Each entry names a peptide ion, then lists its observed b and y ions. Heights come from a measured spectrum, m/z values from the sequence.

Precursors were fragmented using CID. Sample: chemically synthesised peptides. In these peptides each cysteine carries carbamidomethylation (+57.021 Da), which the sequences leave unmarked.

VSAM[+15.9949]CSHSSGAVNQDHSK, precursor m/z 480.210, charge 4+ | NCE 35
147.113	1	y1
162.748	1	y4+++
186.106	3	y3++
187.108	58	b2
234.145	13	y2
243.449	3	y6+++
258.145	3	b3
276.472	1	y7+++
300.151	1	y8+++
307.648	5	y5++
348.169	3	y10+++
364.670	38	y6++
371.204	13	y3
377.179	1	y11+++
395.155	7	b7++
405.180	14	b4
414.204	31	y7++
422.866	14	y12+++
438.671	6	b8++
449.723	10	y8++
451.876	18	y13+++
482.187	1	b9++
486.231	9	y4
505.220	38	y14+++
510.697	7	b10++
521.749	14	y10++
546.216	66	b11++
554.232	100	y15+++
562.232	12	b16+++
565.211	30	b5
565.265	30	y11++
591.242	12	b17+++
595.750	48	b12++
614.289	25	y5
633.795	10	y12++
652.772	5	b13++
677.311	14	y13++
728.332	58	y6
757.326	47	y14++
774.314	4	b15++
789.302	1	b7
827.401	12	y7
830.844	28	y15++
866.362	1	y16++
886.360	1	b17++
898.438	1	y8
955.459	3	y9
963.366	1	b9
1020.387	1	b10
1042.491	1	y10
1091.424	7	b11
1129.523	1	y11
1190.493	1	b12

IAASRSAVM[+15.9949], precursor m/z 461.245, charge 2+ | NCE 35
166.053	49	y1
185.128	32	b2
250.153	1	b5++
256.166	6	b3
265.122	34	y2
290.150	1	y5++
329.188	3	b7++
333.666	1	y6++
336.159	2	y3
343.198	3	b4
369.184	26	y7++
378.722	4	b8++
404.703	36	y8++
423.191	5	y4
499.299	7	b5
579.292	22	y5
586.331	4	b6
657.368	43	b7
666.324	19	y6
737.361	99	y7
756.436	100	b8
808.398	18	y8

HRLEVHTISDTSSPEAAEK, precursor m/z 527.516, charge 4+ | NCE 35
179.436	1	b4+++
204.129	1	b3++
209.618	1	y4++
212.459	1	b5+++
258.145	1	b6+++
274.140	1	y5++
276.155	1	y2
291.828	1	b7+++
294.167	1	b2
318.185	1	b5++
322.666	100	y6++
329.523	2	b8+++
347.193	2	y3
366.182	43	y7++
386.714	1	b6++
407.251	1	b3
409.698	7	y8++
418.230	6	y4
430.558	23	b11+++
437.238	1	b7++
459.569	13	b12+++
460.222	8	y9++
488.579	27	b13+++
491.567	1	y14+++
493.780	4	b8++
517.735	4	y10++
536.294	2	b4
537.296	2	b9++
547.272	5	y5
561.251	2	y11++
563.945	4	b15+++
567.604	1	y16+++
587.624	2	b16+++
594.810	12	b10++
611.303	4	b17+++
635.362	1	b5
644.325	83	y6
645.333	56	b11++
654.317	7	b18+++
657.332	2	y18+++
688.849	44	b12++
731.357	21	y7
732.365	73	b13++
736.847	1	y14++
772.421	1	b6
786.381	1	y15++
818.389	5	y8
845.413	1	b15++
873.469	1	b7
880.932	1	b16++
907.444	1	y17++
919.437	1	y9
986.553	1	b8
1121.496	1	y11

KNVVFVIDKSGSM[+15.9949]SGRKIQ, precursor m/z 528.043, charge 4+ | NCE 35
147.076	1	y1
182.124	1	y4+++
194.631	1	y3++
201.131	1	y5+++
221.145	1	b4++
230.142	1	y6+++
243.145	2	b2
260.160	2	y2
279.153	1	y7+++
301.193	2	y5++
308.164	1	y8+++
327.171	1	y9+++
342.214	5	b3
344.213	3	b6++
344.709	3	y6++
348.546	1	b9+++
356.182	1	y10+++
377.557	7	b10+++
388.255	1	y3
396.564	3	b11+++
398.880	48	y11+++
400.755	2	b7++
418.226	3	y7++
425.575	3	b12+++
437.222	15	y12+++
441.282	8	b4
458.269	6	b8++
461.742	8	y8++
474.917	34	y13+++
490.253	16	y9++
503.597	12	b14+++
507.940	100	y14+++
522.316	1	b9++
522.605	1	b15+++
533.769	30	y10++
544.357	2	y4
556.963	33	y15+++
565.832	8	b10++
588.350	25	b5
589.986	55	y16+++
594.343	2	b11++
597.817	28	y11++
617.337	11	b17+++
623.008	76	y17+++
637.859	7	b12++
655.031	90	b18+++
655.330	90	y12++
687.419	30	b6
688.410	23	y6
711.872	58	y13++
754.893	1	b14++
761.406	31	y14++
783.403	3	b15++
800.503	9	b7
834.941	65	y15++
835.445	65	y7
861.454	2	b16++
884.475	59	y16++
915.530	14	b8
922.477	1	y8
925.501	1	b17++
934.009	1	y17++
979.499	1	y9
982.043	1	b18++
1043.625	1	b9
1066.531	1	y10
1194.626	1	y11
1309.653	1	y12

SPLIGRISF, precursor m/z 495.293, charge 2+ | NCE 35
166.086	5	y1
185.092	6	b2
253.118	8	y2
261.655	1	y4++
298.176	34	b3
312.695	1	b6++
346.708	1	y6++
366.202	2	y3
369.237	2	b7++
403.250	22	y7++
411.260	31	b4
412.753	18	b8++
451.777	20	y8++
468.282	2	b5
522.303	4	y4
579.325	100	y5
624.383	4	b6
692.409	41	y6
737.467	12	b7
805.493	17	y7
824.499	11	b8
902.546	1	y8

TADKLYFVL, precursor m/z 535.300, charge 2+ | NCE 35
173.092	4	b2
208.611	1	b4++
231.170	9	y2
265.153	1	b5++
288.119	2	b3
378.239	12	y3
416.214	6	b4
420.219	9	b7++
449.258	1	y7++
469.753	100	b8++
484.776	1	y8++
529.298	5	b5
541.302	1	y4
654.386	1	y5
692.361	20	b6
782.481	2	y6
839.430	36	b7
897.508	16	y7
938.498	43	b8
968.545	1	y8

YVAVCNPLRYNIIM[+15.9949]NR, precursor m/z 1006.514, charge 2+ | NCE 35
289.162	10	y2
334.176	15	b3
433.245	14	b4
436.197	7	y3
537.282	1	b9++
548.290	5	y8++
549.281	13	y4
593.275	9	b5
653.358	24	y10++
662.365	23	y5
675.835	15	b11++
707.318	16	b6
710.380	29	y11++
732.377	22	b12++
776.408	15	y6
788.919	11	b13++
790.395	14	y12++
804.371	6	b7
839.929	18	y13++
862.437	5	b14++
875.448	45	y14++
917.455	22	b8
919.458	9	b15++
924.982	14	y15++
939.472	93	y7
1073.556	54	b9
1095.573	3	y8
1208.657	36	y9
1236.619	23	b10
1305.710	5	y10
1350.662	30	b11
1419.753	1	y11
1463.746	69	b12
1576.830	100	b13
1678.852	2	y13
1723.866	10	b14
1749.889	1	y14
1837.909	38	b15

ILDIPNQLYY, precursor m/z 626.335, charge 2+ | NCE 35
182.081	6	y1
227.175	3	b2
342.202	33	b3
345.145	23	y2
455.286	47	b4
458.229	8	y3
552.339	3	b5
586.287	6	y4
666.382	4	b6
700.330	3	y5
794.441	12	b7
797.383	100	y6
907.525	36	b8
910.467	3	y7
1025.494	1	y8
1070.588	45	b9
1138.578	1	y9

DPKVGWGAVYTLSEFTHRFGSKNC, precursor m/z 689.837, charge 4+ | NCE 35
211.097	1	y3++
213.087	1	b2
249.140	1	b5++
283.124	1	y5++
290.141	1	y7+++
293.091	2	y2
335.828	1	y8+++
341.182	4	b3
342.179	2	b6++
369.510	1	y9+++
406.208	5	b8++
418.533	1	y10+++
421.186	3	y3
434.708	4	y7++
440.250	7	b4
455.743	4	b9++
461.547	2	y11+++
490.558	6	y12+++
497.272	2	b5
503.238	9	y8++
508.218	3	y4
528.253	10	y13+++
537.274	9	b10++
553.762	6	y9++
565.240	6	y5
587.798	6	b11++
616.290	34	y15+++
627.296	25	y10++
630.312	7	b17+++
644.340	18	b12++
649.312	15	y16+++
672.991	18	y17+++
682.346	2	b18+++
683.351	1	b6
691.999	5	y18+++
712.308	7	y6
731.369	6	b19+++
735.333	100	y12++
740.373	6	b7
752.378	3	b14++
773.032	54	y20+++
779.387	4	b21+++
791.875	61	y13++
806.055	38	y21+++
811.410	20	b8
822.085	10	b22+++
842.399	79	y14++
848.753	13	y22+++
860.099	10	b23+++
868.409	4	y7
876.436	5	b16++
881.104	13	y23+++
910.478	17	b9
923.931	90	y15++
944.965	13	b17++
973.465	20	y16++
1005.468	2	y8
1008.983	5	y17++
1037.494	20	y18++
1073.542	4	b10
1096.550	1	b19++
1106.516	1	y9
1130.534	1	y19++
1159.045	3	y20++
1168.577	1	b21++
1174.589	1	b11
1208.579	1	y21++
1232.624	1	b22++
1253.584	1	y10
1287.673	1	b12
1289.646	1	b23++
1374.705	1	b13
1503.748	1	b14

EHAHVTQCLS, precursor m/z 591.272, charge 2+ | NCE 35
219.134	3	y2
267.109	1	b2
338.146	1	b3
338.164	1	b6++
379.165	9	y3
402.193	5	b7++
422.703	1	y7++
458.221	1	y8++
475.205	3	b4
482.209	42	b8++
507.223	6	y4
526.751	1	y9++
538.751	100	b9++
574.273	11	b5
608.271	4	y5
675.321	4	b6
707.339	1	y6
803.379	9	b7
844.398	1	y7
915.435	3	y8
963.410	6	b8
1052.494	1	y9
1076.494	1	b9

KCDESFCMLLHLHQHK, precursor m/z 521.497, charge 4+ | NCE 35
147.113	1	y1
267.105	1	b4++
267.149	1	y6+++
275.148	1	y4++
284.172	1	y2
289.133	1	b2
304.844	1	y7+++
310.621	2	b5++
331.690	1	y5++
342.538	1	y8+++
384.155	6	b6++
386.218	4	y9+++
400.220	4	y6++
404.160	2	b3
412.230	1	y3
439.562	27	y10+++
456.762	15	y7++
464.170	9	b7++
488.585	20	y11+++
513.304	38	y8++
517.595	1	y12+++
529.691	1	b8++
533.202	3	b4
549.289	1	y4
557.919	1	b13+++
560.610	1	y13+++
578.824	37	y9++
586.233	3	b9++
598.952	1	y14+++
600.606	1	b14+++
620.234	24	b5
646.292	12	b15+++
652.296	15	y15+++
658.839	100	y10++
662.373	1	y5
711.304	1	b11++
732.374	13	y11++
767.303	16	b6
775.890	1	y12++
799.432	1	y6
836.376	1	b13++
840.411	1	y13++
900.405	1	b14++
912.516	1	y7
927.333	3	b7
1058.374	1	b8
1171.458	1	b9
1284.542	1	b10

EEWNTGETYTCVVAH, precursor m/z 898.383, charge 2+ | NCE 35
259.092	1	b2
326.182	10	y3
425.200	7	y7++
425.251	7	y4
445.172	6	b3
540.245	1	y9++
559.215	6	b4
585.281	23	y5
619.280	2	y11++
660.262	14	b5
676.301	5	y12++
686.329	58	y6
717.284	4	b6
769.341	91	y13++
833.862	2	y14++
846.326	11	b7
849.392	48	y7
947.374	6	b8
950.440	85	y8
1079.483	26	y9
1110.438	8	b9
1136.504	100	y10
1211.485	5	b10
1237.552	43	y11
1351.595	23	y12
1371.516	3	b11
1470.584	6	b12
1537.674	3	y13
1569.653	5	b13
1640.690	2	b14
1666.717	1	y14

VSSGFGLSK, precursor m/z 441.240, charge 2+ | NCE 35
147.113	1	y1
187.108	28	b2
202.629	1	y4++
234.145	4	y2
274.140	3	b3
276.163	1	y5++
304.674	1	y6++
331.161	2	b4
347.229	1	y3
348.190	3	y7++
391.706	3	y8++
404.250	9	y4
478.230	2	b5
535.251	1	b6
551.319	6	y5
608.340	13	y6
648.335	2	b7
695.372	100	y7
735.367	1	b8
782.404	28	y8

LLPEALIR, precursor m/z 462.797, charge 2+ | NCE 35
175.119	1	y1
227.175	11	b2
288.203	1	y2
324.228	1	b3
349.713	100	y6++
401.287	1	y3
406.255	1	y7++
453.271	1	b4
472.324	1	y4
524.308	1	b5
601.367	1	y5
637.392	1	b6
698.420	33	y6
750.476	1	b7
811.504	1	y7